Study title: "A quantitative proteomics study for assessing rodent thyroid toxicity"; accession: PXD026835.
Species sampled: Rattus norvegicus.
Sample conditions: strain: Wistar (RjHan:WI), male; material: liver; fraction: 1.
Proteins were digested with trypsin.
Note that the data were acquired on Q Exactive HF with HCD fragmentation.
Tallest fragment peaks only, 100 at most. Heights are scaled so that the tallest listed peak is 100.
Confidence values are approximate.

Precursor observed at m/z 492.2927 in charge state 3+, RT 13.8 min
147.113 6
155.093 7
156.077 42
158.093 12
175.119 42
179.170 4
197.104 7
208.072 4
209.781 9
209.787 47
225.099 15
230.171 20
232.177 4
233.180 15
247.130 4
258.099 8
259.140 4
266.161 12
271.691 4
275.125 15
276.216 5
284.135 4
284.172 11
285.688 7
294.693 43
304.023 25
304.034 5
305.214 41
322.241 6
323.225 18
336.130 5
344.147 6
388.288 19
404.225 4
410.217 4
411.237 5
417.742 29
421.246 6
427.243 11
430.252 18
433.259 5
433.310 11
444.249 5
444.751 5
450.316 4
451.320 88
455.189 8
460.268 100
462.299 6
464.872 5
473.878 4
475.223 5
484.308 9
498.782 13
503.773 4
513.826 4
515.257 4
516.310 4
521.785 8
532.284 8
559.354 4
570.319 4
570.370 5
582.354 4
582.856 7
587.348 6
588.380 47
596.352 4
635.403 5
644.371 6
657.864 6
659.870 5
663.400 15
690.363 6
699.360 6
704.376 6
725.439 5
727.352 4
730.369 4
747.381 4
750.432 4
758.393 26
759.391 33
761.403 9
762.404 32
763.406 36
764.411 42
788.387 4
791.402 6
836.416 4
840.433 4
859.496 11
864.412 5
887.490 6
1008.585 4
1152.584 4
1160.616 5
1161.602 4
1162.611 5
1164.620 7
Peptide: K[+304.2071]TESHHK[+304.2071]
Confidence: tentative
Next best: -
Interpreted peaks: 451.32 y1, 588.38 y2, 294.69 y2 2+, 305.21 whole tag, 663.40 b3, 859.50 a5, 433.31 y1-H2O, 521.79 y6 2+, 887.49 b5, 635.40 a3, 444.75 b5 2+ iso1, 444.25 b5 2+, 570.37 y2-H2O, 725.44 y3, 750.43 b4, 503.77 b6-H2O 2+